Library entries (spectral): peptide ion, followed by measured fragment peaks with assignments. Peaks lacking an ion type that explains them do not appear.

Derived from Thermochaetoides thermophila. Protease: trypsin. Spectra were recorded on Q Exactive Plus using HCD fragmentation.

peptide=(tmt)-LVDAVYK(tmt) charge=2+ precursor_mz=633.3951
230.17   95 "tag ion", 286.14   3 "int. VDA", 315.26   32 "a1", 343.25   70 "b1", 376.27   43 "y1", 414.33   7 "a2", 442.32   35 "b2", 539.34   49 "y2",
557.35   100 "b3", 600.39   3 "a4", 624.39   6 "precursor-H2O++", 628.39   34 "b4", 638.41   21 "y3", 699.46   8 "a5", 709.44   86 "y4", 727.45   46 "b5",
806.46   2 "y5-H2O", 824.47   51 "y5", 862.52   4 "a6", 890.51   21 "b6", 923.54   64 "y6"
Confidence in the match: firm

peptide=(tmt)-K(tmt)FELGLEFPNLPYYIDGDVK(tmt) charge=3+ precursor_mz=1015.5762
212.10   29 "int. PN", 230.17   14 "tag ion", 233.13   12 "int. PY-CO", 261.12   15 "int. PY", 325.19   11 "int. PNL", 376.27   20 "y1", 424.19   15 "int. PYY", 432.27   6 "b3++",
475.34   39 "y2", 517.32   15 "b5++", 573.87   23 "b6++", 587.43   6 "b1", 590.37   7 "y3", 638.39   100 "b7++", 647.39   49 "y4", 649.84   9 "y9++",
711.92   80 "b8++", 760.45   8 "b9++", 762.42   49 "y5", 817.47   58 "b10++", 863.54   9 "b3", 874.01   26 "b11++", 875.50   35 "y6", 976.62   7 "b4",
1033.64   9 "b5", 1038.57   26 "y7", 1146.73   10 "b6", 1201.63   11 "y8", 1275.77   29 "b7", 1277.17   28 "b18-NH3++", 1298.68   58 "y9", 1422.84   18 "b8"
Confidence in the match: good